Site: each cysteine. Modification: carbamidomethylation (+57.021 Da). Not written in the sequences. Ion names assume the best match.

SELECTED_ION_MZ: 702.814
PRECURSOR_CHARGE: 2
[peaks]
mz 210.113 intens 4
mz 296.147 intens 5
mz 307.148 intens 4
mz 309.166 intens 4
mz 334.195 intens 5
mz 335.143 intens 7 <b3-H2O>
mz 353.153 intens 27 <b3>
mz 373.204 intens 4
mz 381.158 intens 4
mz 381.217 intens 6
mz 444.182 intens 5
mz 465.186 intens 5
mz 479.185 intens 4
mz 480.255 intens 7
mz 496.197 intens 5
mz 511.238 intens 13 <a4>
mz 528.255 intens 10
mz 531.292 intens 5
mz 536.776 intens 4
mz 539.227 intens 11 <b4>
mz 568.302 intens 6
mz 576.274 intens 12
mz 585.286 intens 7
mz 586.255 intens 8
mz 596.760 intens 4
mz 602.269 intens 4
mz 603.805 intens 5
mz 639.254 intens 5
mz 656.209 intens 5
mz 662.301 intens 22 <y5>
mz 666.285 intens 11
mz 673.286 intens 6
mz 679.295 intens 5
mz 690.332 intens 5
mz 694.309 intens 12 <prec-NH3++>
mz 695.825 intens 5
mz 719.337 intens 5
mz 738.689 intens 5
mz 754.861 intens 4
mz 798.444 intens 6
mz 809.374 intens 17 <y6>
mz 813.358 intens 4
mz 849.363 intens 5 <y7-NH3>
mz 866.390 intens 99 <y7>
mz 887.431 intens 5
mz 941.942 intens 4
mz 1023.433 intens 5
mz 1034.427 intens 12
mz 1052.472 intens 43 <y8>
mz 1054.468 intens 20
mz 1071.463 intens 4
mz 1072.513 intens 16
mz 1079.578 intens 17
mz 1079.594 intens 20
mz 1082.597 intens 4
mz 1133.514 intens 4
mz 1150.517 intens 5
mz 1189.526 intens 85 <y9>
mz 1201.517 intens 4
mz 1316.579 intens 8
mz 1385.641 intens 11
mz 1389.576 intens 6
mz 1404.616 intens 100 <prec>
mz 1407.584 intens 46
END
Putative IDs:
* SQHWGFCNNVR: near certain, 99%
Elemental formula: C60H85N21O17S; Theoretical neutral mass: 1403.6153 Da; Backbone bonds with an ion: 5 of 10; Source protein: EF-hand domain-containing family member C2 (Efhc2, Q9D485); Position in protein: 23-33; Taxon: Mus musculus; Observed mass: 1403.613 Da; Order taken from the database: S1-Q2, C7-R11

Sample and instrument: Source species: Mus musculus. Experimental condition: material: sperm from caudal epididymis; time: 8 weeks old; multiplexed genotypes: Tmem232 knockout and wild type. Digested with trypsin. The data come from timsTOF Pro. Processing: isotope clusters collapsed and converted to charge 1; other peaks left as measured.